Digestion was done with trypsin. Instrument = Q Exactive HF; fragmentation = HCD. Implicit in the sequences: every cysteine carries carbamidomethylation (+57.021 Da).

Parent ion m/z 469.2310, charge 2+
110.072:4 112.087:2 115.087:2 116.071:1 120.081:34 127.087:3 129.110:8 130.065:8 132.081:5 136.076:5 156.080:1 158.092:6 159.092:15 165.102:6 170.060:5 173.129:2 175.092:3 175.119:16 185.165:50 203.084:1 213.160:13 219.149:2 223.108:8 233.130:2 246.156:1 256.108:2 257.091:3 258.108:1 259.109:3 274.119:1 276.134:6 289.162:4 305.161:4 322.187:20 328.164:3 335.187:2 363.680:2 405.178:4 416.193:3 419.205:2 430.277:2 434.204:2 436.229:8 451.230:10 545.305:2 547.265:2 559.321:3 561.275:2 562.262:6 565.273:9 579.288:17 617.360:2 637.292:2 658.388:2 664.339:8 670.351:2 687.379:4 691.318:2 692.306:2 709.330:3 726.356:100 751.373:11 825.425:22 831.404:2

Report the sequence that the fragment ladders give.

With m/z 469.2310 and charge 2+, the precursor has a neutral mass of 936.447 Da.

Series: y; read from: C-terminus; start: water plus a proton (19.018):
y1 175.119: +156.101 = R
y ion 289.162: +114.043 = possibly N, or G + G
y ion 436.229: +147.067 = F
y ion 565.273: +129.044 = E
y ion 664.339: +99.066 = V
y ion 751.373: +87.034 = S
From the last y ion to the whole peptide (MH+): 186.08 = W

The steps fix WSVEF{114.043}R, where a mass stands for residues that they leave open.

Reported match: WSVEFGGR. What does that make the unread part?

Gap 114.043 -> GG (114.043)
Its calculated mass is 936.445 Da, and the precursor gives 936.447.

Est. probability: 99%
Fragment ions: {"Imm-F": 120.081, "y1": 175.119, "Imm-W": 159.092, "y7": 751.373, "y5": 565.273, "y4": 436.229, "y6": 664.339, "y1-NH3": 158.092, "y3": 289.162, "y5-H2O": 547.265, "Imm-R-NH3": 112.087, "b2-H2O": 256.108, "y4-NH3": 419.205, "b2": 274.119}